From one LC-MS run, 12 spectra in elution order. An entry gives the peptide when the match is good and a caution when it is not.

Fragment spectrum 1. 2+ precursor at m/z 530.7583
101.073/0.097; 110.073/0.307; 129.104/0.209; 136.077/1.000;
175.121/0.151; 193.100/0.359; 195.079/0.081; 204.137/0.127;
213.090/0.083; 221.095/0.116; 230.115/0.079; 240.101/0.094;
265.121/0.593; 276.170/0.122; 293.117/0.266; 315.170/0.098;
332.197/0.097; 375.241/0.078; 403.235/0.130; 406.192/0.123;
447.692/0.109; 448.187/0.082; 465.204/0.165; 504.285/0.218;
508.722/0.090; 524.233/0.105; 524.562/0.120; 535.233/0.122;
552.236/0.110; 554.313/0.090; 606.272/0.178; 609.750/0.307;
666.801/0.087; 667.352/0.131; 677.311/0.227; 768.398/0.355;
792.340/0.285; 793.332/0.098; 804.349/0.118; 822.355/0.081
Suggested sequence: QATMFYGNK at M+1
Match probability: 50%
Alternative assignments: something unlisted (50%)
Measured neutral mass: 1059.502 Da (M+1 peak)
Fragment assignments: 101.073 = a(1), 136.077 = imm Y

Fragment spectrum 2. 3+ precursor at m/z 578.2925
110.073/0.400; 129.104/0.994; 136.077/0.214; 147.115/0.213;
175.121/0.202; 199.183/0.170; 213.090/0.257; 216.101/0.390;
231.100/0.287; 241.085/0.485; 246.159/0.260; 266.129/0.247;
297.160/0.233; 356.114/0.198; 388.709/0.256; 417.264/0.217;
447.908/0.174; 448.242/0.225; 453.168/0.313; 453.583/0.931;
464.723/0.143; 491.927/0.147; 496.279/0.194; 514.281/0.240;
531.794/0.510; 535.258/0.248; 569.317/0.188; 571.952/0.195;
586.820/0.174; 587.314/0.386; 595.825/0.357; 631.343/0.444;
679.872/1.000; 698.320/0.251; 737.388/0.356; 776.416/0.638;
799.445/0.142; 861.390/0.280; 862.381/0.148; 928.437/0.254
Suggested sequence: EEDPAQASKPFDKNR at M+1
Match probability: 99%
Measured neutral mass: 1731.856 Da (M+1 peak)
Fragment assignments: 175.121 = y(1), 213.090 = internal-DP, 231.100 = a(2), 241.085 = b(2)-H2O, 297.160 = internal-PAQ, 356.114 = b(3)-H2O, 388.709 = y(6)^2, 417.264 = y(3), 453.168 = b(4)-H2O, 453.583 = y(12)^3, 491.927 = y(13)^3, 496.279 = y(8)^2, 514.281 = y(4)-H2O, 531.794 = y(9)^2, 571.952 = parent-H2O^3, 586.820 = y(10)-H2O^2, 587.314 = y(10)-NH3^2, 595.825 = y(10)^2, 631.343 = y(11)^2, 679.872 = y(12)^2, 737.388 = y(13)^2, 776.416 = y(6)

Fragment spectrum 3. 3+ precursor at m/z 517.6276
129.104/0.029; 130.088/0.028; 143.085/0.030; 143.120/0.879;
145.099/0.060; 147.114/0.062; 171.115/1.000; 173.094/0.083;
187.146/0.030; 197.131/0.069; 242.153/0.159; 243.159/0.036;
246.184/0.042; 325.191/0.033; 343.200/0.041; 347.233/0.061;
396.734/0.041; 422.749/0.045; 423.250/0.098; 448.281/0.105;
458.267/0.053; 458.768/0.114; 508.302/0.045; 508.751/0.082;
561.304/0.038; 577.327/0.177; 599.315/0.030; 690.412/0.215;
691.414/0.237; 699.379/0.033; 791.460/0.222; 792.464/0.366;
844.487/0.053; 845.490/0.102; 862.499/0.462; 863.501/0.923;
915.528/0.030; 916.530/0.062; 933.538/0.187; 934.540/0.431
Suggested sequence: no confident match
Measured neutral mass: 1549.861 Da

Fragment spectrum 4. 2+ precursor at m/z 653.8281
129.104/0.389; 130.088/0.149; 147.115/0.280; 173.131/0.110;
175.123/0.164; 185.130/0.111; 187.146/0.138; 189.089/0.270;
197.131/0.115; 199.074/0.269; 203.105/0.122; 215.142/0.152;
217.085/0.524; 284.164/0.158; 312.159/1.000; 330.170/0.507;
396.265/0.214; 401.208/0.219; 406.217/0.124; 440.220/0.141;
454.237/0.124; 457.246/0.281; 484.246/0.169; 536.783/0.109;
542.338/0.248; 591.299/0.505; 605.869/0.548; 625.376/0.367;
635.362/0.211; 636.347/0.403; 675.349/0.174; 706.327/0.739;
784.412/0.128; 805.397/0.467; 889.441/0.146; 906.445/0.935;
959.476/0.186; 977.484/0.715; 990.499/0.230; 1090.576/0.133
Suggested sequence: DTLATVN(deam)GQQMK
Match probability: 99%
Source protein: LCP family protein (KII88_01235, A0AB35FXX9); Protein positions: 119-130; Species: Leuconostoc gelidum; Measured neutral mass: 1305.642 Da
Fragment assignments: 129.104 = y(1)-H2O, 130.088 = y(1)-NH3, 147.115 = y(1), 185.130 = internal-LA, 187.146 = internal-TL-CO, 189.089 = a(2), 197.131 = internal-TL-H2O, 199.074 = b(2)-H2O, 215.142 = internal-TL, 217.085 = b(2), 312.159 = b(3)-H2O, 330.170 = b(3), 401.208 = b(4), 406.217 = y(3), 484.246 = b(5)-H2O, 536.783 = y(10)-H2O^2, 591.299 = y(5), 706.327 = y(6), 805.397 = y(7), 906.445 = y(8), 959.476 = y(9)-H2O, 977.484 = y(9), 1090.576 = y(10)

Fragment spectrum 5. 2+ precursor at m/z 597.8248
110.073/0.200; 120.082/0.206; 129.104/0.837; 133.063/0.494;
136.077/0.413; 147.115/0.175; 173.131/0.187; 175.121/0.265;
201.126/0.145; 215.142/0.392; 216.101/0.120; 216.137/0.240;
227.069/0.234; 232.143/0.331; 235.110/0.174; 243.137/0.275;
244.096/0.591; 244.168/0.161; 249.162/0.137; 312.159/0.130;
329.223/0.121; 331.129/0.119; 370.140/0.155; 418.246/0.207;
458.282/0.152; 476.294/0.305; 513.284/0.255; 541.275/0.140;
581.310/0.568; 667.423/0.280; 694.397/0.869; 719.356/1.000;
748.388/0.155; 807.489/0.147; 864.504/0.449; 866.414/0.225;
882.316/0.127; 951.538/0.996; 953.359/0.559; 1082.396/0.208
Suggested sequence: ISKFPFAGN(deam)GR
Match probability: 85%
Alternative assignments: something unlisted (15%)
Measured neutral mass: 1193.635 Da
Fragment assignments: 120.082 = imm F, 173.131 = a(2), 175.121 = y(1), 201.126 = b(2), 232.143 = y(2), 244.096 = internal-AGN(deam), 329.223 = b(3), 458.282 = b(4)-H2O, 476.294 = b(4), 719.356 = y(7)

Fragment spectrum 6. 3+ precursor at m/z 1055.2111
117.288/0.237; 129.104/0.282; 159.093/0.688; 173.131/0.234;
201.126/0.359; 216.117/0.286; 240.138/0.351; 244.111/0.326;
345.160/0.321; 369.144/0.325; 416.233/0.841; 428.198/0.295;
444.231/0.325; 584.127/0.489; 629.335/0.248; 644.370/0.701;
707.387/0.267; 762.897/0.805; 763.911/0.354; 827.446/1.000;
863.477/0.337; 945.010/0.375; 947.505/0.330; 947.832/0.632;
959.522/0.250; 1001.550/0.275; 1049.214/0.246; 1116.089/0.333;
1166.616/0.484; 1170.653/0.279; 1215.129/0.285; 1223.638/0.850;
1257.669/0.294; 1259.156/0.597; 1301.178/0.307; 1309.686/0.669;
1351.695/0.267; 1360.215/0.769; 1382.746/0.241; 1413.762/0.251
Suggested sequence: VTGWTTANTNDLYAQLGVSQSKPVTSGNPR at M+1
Match probability: 90%
Source protein: Peptide-binding protein (KII88_05090, A0AB35FZD4); Protein positions: 588-617; Species: Leuconostoc gelidum; Measured neutral mass: 3162.611 Da (M+1 peak)
Fragment assignments: 159.093 = imm W, 173.131 = a(2), 201.126 = b(2), 216.117 = internal-GW-CO, 240.138 = b(3)-H2O, 244.111 = internal-GW, 345.160 = internal-TGW, 416.233 = a(4), 444.231 = b(4), 629.335 = y(12)^2, 707.387 = y(14)^2, 827.446 = y(8), 863.477 = y(17)^2, 945.010 = y(18)^2, 1001.550 = y(19)^2, 1049.214 = parent-NH3^3, 1116.089 = y(21)^2, 1166.616 = y(22)^2, 1170.653 = y(11), 1215.129 = y(23)-NH3^2, 1223.638 = y(23)^2, 1257.669 = y(12), 1259.156 = y(24)^2, 1301.178 = y(25)-NH3^2, 1309.686 = y(25)^2, 1351.695 = b(26)-H2O^2, 1360.215 = y(26)^2, 1413.762 = y(14)

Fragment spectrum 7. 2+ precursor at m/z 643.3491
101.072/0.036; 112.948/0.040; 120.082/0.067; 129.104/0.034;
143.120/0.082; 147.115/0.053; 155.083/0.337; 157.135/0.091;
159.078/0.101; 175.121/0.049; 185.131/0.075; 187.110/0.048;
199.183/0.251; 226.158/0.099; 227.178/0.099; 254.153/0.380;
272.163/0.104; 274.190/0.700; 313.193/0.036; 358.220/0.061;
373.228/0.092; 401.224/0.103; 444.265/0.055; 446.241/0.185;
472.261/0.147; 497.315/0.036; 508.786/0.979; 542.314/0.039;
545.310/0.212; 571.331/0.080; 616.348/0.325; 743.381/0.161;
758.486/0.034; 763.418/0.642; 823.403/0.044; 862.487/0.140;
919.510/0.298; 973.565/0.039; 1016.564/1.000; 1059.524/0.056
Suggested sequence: no confident match
Measured neutral mass: 1284.684 Da

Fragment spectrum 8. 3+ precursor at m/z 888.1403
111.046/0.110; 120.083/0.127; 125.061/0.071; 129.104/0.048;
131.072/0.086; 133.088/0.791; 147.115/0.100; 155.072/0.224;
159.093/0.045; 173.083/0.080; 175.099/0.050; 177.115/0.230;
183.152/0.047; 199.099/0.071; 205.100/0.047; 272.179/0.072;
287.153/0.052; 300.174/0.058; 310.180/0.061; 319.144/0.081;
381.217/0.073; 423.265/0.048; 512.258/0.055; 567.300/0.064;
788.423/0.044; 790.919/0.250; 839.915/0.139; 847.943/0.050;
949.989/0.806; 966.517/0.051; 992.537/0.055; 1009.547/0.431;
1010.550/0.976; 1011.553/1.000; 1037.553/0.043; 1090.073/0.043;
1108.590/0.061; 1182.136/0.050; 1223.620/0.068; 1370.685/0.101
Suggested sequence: WLLASTNSN(deam)VKVPVEEIDSTFRR
Match probability: 15%
Alternative assignments: WLLASTN(deam)SNVKVPVEEIDSTFRR (10%); something unlisted (75%)
Measured neutral mass: 2661.399 Da
Fragment assignments, taking the likeliest candidate: 120.083 = imm F, 159.093 = imm W, 272.179 = a(2), 300.174 = b(2), 512.258 = y(8)^2, 788.423 = y(13)^2, 1037.553 = y(18)-H2O^2, 1090.073 = y(19)^2, 1182.136 = y(21)^2

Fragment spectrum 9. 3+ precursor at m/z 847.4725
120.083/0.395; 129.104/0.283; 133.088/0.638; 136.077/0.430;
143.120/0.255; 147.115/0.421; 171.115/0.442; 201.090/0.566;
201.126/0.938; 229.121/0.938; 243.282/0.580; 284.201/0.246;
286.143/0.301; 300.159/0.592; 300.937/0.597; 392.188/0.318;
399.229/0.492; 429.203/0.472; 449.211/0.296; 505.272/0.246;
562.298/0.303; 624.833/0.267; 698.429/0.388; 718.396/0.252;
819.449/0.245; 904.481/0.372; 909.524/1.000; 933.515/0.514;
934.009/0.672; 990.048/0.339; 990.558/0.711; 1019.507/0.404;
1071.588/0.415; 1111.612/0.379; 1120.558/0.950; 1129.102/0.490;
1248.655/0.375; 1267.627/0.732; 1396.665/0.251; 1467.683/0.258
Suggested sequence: LGLDYLDLYLIHW(ox)PNPAGVQVK
Match probability: 40%
Alternative assignments: something unlisted (60%)
Measured neutral mass: 2539.396 Da
Fragment assignments: 129.104 = y(1)-H2O, 136.077 = imm Y, 143.120 = a(2), 147.115 = y(1), 171.115 = b(2), 201.126 = internal-LD-CO, 229.121 = internal-LD, 284.201 = b(3), 286.143 = internal-GLD, 392.188 = internal-LDY, 399.229 = b(4), 449.211 = internal-GLDY, 505.272 = internal-LDYL, 562.298 = b(5), 624.833 = y(11)^2, 698.429 = y(7), 819.449 = y(14)^2, 909.524 = y(9), 933.515 = y(16)^2, 934.009 = y(16)^2 M+1, 990.048 = y(17)^2, 990.558 = y(17)^2 M+1, 1071.588 = y(18)^2, 1111.612 = y(10), 1129.102 = y(19)^2, 1248.655 = y(11)

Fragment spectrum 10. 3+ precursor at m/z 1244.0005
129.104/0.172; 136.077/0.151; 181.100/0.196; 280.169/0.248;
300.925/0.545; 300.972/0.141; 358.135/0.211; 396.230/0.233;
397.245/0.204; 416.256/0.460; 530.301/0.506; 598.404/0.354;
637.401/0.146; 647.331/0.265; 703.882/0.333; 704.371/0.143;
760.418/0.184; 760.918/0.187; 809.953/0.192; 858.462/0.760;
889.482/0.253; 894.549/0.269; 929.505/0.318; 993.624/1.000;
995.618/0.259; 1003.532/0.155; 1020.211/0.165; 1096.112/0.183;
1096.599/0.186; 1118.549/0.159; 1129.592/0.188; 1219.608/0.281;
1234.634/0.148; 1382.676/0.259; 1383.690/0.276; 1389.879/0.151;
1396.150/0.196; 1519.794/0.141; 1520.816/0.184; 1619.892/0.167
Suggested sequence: LAAIVTHETNADGLIVLSDIDALYTDNPYVNPTAK at M+2
Match probability: 80%
Alternative assignments: LAAIVTHETN(deam)ADGLIVLSDIDALYTDNPYVNPTAK at M+1 (10%)
Measured neutral mass: 3728.980 Da (M+2 peak)
Fragment assignments, taking the likeliest candidate: 129.104 = y(1)-H2O, 136.077 = imm Y, 416.256 = y(4), 530.301 = y(5), 647.331 = b(13)^2, 703.882 = b(14)^2, 760.418 = b(15)^2, 760.918 = b(15)^2 M+1, 809.953 = b(16)^2, 889.482 = y(8), 1003.532 = y(9), 1118.549 = y(10), 1219.608 = y(11), 1382.676 = y(12), 1383.690 = y(12) M+1

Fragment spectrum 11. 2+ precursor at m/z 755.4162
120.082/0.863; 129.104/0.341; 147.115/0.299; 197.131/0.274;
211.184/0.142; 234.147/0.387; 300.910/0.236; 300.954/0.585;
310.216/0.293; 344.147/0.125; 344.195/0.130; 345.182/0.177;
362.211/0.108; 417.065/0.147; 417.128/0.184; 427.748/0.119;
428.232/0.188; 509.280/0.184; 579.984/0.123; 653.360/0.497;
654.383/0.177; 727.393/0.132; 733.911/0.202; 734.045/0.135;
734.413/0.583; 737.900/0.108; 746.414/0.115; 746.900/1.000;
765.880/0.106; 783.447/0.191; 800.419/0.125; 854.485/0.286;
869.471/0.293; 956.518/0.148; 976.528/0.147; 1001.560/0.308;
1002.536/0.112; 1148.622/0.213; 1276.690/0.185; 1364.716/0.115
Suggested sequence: (carb)-RLDIIEAFFQSK
Match probability: 60%
Alternative assignments: something unlisted (40%)
Measured neutral mass: 1508.818 Da
Fragment assignments: 120.082 = imm F, 129.104 = y(1)-H2O, 147.115 = y(1), 234.147 = y(2), 344.195 = y(3)-H2O, 345.182 = y(3)-NH3, 362.211 = y(3), 427.748 = b(7)^2, 428.232 = b(3), 509.280 = y(4), 727.393 = y(6), 746.414 = parent-H2O^2, 746.900 = parent-NH3^2, 783.447 = b(6), 854.485 = b(7), 1001.560 = b(8), 1148.622 = b(9), 1276.690 = b(10)

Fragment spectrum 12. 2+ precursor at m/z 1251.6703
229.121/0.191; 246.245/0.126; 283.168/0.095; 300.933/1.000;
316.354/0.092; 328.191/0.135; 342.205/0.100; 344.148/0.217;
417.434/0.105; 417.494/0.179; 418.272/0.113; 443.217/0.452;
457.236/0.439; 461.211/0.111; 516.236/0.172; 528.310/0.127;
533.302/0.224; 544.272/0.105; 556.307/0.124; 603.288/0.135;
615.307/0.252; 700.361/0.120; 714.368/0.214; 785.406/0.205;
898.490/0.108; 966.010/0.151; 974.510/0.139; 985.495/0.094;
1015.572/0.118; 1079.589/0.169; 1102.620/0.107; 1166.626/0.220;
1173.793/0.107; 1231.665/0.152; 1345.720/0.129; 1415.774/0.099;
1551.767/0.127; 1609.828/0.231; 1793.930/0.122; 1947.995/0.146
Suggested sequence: IDIDVPFTDAAIDTAIANLN(deam)GTIK
Match probability: 90%
Source protein: tRNA pseudouridine synthase B (truB, A0AB35FXL1); Protein positions: 95-118; Species: Leuconostoc gelidum; Measured neutral mass: 2501.326 Da
Fragment assignments: 229.121 = b(2), 328.191 = internal-IDV, 342.205 = b(3), 344.148 = internal-DID, 418.272 = y(4), 443.217 = internal-DIDV, 457.236 = b(4), 461.211 = internal-PFTD, 528.310 = a(5), 533.302 = y(5), 556.307 = b(5), 603.288 = internal-PFTDAA, 1015.572 = y(10), 1231.665 = y(12), 1415.774 = y(14)

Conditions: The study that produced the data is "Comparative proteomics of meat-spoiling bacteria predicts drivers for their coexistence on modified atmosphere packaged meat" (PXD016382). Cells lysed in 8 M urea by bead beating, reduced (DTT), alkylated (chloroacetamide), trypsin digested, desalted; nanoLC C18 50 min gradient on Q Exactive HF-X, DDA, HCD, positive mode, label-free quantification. Conditions of this sample: material: bacterial cells; medium: meat simulation medium; time: exponential growth phase. Cleavage enzyme: trypsin. These are HCD spectra acquired on Q Exactive HF-X.